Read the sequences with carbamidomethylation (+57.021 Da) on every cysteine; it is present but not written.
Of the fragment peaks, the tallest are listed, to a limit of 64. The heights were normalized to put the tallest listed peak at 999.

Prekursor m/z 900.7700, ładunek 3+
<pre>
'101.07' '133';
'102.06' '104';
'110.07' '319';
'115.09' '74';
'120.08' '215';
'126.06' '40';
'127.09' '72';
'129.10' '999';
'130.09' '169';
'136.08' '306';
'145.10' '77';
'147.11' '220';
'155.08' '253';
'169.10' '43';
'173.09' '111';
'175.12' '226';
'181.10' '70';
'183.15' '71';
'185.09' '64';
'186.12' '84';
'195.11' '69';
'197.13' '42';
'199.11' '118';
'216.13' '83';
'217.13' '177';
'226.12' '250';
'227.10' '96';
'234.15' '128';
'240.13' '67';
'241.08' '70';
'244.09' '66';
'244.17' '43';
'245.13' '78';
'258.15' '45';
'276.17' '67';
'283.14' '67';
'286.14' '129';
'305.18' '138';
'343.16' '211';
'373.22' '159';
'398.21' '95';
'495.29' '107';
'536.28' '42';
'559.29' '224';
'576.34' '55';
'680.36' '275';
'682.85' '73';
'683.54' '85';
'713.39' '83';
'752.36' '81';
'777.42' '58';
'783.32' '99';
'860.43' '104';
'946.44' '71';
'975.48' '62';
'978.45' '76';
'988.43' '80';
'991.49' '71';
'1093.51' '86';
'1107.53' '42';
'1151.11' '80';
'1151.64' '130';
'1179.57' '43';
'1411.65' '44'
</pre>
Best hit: ATAPFKYESPEN[+0.9840]GKSTMFHATVASK
Probability correct: 90%
Alternatives: none in contention
Mass error: -0.7 ppm; Explained intensity: 53%; Bonds covered: 9 of 24; Protein match: Myeloid cell nuclear differentiation antigen (MNDA, P41218)
Fragment annotation: imm E (102.06), imm H (110.07), imm F (120.08), y1-H2O+ (129.10), y1-NH3+ (130.09), imm Y (136.08), a2+ (145.10), y1+ (147.11), b2-H2O+ (155.08), b2+ (173.09), a3+ (216.13), b3-H2O+ (226.12), y2+ (234.15), internal VAS-H2O (240.13), internal VAS (258.15), y3+ (305.18), internal PFK (373.22), internal PFKY (536.28), y6+ (576.34), y13++ (682.85), y7+ (713.39), b14-H2O++ (752.36), b9-NH3+ (978.45), y9+ (991.49), y11+ (1179.57)

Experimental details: The analysed material came from Homo sapiens. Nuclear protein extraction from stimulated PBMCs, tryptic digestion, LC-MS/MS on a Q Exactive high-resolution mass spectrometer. Sample details: material: peripheral blood mononuclear cells; treatment: inflammatory stimulation; extract: nuclear proteins; method: Q Exactive LC-MS/MS. The peptides come from proteins digested with trypsin. How were the ions fragmented? By HCD.